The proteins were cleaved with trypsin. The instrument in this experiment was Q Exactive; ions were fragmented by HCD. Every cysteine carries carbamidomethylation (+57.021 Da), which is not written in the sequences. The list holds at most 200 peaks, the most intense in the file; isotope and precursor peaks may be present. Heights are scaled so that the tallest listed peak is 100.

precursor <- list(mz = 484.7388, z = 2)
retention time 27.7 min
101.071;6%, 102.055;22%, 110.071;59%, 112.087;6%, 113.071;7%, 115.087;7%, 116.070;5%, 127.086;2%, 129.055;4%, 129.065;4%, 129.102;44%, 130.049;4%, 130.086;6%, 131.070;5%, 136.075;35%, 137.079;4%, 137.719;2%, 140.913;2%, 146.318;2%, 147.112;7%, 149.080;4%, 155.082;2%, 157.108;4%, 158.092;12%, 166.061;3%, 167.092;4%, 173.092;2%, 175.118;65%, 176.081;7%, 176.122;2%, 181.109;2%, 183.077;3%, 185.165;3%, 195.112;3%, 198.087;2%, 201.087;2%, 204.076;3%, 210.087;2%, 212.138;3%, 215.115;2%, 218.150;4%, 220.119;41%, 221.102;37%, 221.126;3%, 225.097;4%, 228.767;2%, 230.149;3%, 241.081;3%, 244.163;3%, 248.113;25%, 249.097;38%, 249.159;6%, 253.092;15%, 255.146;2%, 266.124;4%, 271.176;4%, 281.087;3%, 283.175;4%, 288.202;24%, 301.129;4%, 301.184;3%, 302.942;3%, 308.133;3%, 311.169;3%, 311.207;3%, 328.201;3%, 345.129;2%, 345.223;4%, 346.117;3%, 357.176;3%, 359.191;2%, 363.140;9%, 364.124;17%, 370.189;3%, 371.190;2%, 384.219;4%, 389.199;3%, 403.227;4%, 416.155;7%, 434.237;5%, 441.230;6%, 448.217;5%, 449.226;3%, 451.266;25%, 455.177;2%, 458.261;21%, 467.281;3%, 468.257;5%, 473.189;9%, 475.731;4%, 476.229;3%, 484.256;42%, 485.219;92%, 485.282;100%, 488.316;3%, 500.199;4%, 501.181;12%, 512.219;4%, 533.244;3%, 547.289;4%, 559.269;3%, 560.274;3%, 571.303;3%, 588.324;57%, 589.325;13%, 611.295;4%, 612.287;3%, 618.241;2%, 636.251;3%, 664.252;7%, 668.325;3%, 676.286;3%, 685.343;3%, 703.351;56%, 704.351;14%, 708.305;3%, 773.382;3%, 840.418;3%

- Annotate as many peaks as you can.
  a1 = 101.071, immonium H = 110.071, immonium R-NH3 = 112.087, immonium Y = 136.075, immonium Y isotope = 137.079, y1-H2O = 157.108, y1-NH3 = 158.092, y1 = 175.118, y1 isotope = 176.122, internal HD-CO = 225.097, b2-H2O = 248.113, b2-NH3 = 249.097, internal HD = 253.092, b2 = 266.124, y2-NH3 = 271.176, y2 = 288.202, internal HY = 301.129, b3-H2O = 363.140, b3-NH3 = 364.124, internal DHY = 416.155, y3-NH3 = 434.237, y3 = 451.266, precursor-H2O++ = 475.731, precursor-H2O++ isotope = 476.229, b4-H2O = 500.199, b4-NH3 = 501.181, y4-NH3 = 571.303, y4 = 588.324, y4 isotope = 589.325, b5-NH3 = 664.252, y5-H2O = 685.343, y5 = 703.351, y5 isotope = 704.351

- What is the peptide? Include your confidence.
  QHDHYLR
Certainty: near certain, 99%